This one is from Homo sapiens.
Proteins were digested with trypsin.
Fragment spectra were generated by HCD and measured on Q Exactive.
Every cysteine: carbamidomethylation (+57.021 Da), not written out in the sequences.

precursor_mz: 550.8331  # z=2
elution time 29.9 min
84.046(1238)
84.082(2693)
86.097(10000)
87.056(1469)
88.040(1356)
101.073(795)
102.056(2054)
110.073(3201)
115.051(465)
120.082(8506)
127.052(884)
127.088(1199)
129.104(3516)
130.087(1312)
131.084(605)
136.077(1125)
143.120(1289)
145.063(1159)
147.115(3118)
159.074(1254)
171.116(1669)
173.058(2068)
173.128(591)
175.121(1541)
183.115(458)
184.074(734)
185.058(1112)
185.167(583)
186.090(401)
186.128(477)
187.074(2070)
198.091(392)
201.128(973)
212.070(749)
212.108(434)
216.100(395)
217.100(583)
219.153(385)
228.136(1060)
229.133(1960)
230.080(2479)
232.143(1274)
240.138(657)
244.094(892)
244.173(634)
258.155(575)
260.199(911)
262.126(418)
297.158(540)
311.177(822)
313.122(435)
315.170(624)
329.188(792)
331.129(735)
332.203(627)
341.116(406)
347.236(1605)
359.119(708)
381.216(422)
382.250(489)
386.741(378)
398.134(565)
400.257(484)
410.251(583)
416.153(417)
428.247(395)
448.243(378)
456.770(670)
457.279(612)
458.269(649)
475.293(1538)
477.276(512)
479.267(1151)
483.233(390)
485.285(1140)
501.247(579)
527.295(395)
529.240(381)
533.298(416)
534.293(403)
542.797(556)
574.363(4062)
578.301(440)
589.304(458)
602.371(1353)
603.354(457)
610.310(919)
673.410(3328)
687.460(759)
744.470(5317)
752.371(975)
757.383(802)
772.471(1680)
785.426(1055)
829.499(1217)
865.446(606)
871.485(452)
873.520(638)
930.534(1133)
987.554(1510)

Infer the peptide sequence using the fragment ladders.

Precursor m/z = 550.8331, charge = 2+, neutral mass = 1099.652 Da.

y series, C-terminal residue first, counted from water plus a proton (19.018):
y1 175.121: +156.103 = R
y 602.371: +427.250 = a stretch that the mass alone does not identify
y 673.410: +71.039 = A
y 772.471: +99.061 = V
y 829.499: +57.028 = G
y 930.534: +101.035 = T
y 987.554: +57.020 = G
The gap from the last y ion to the whole peptide (MH+) is 113.10, which corresponds to L/I

Starting from a proton (1.007), the b series reads from the N-terminus:
b2 171.116: +170.109 = a gap that may be A + V, or G + L/I (this step gives no order)
b4 329.188: +158.072 = a gap that may be A + S, or G + T (this step gives no order)
b5 428.247: +99.059 = V

These steps get as far as LGTGVA[427.250]R, leaving the gaps open. Any L could be I.

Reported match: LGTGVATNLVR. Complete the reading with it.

- TNLV: calculated 427.243, observed 427.250
The whole peptide comes to 1099.635 Da, against 1099.652 measured.

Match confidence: very strong
Interpreted peaks: 86.10 (imm(L/I)) | 87.06 (imm(N)) | 143.12 (a2) | 171.12 (b2) | 175.12 (y1) | 198.09 (int. GTG-H2O) | 216.10 (int. GTG) | 228.14 (int. GVA) | 244.17 (a3) | 311.18 (b4-H2O) | 315.17 (int. GTGV) | 329.19 (b4) | 386.74 (y7++) | 400.26 (a5) | 410.25 (b5-H2O) | 428.25 (b5) | 456.77 (y9-H2O++) | 485.29 (y10-H2O++) | 602.37 (y5) | 673.41 (y6) | 772.47 (y7) | 829.50 (y8) | 930.53 (y9) | 987.55 (y10)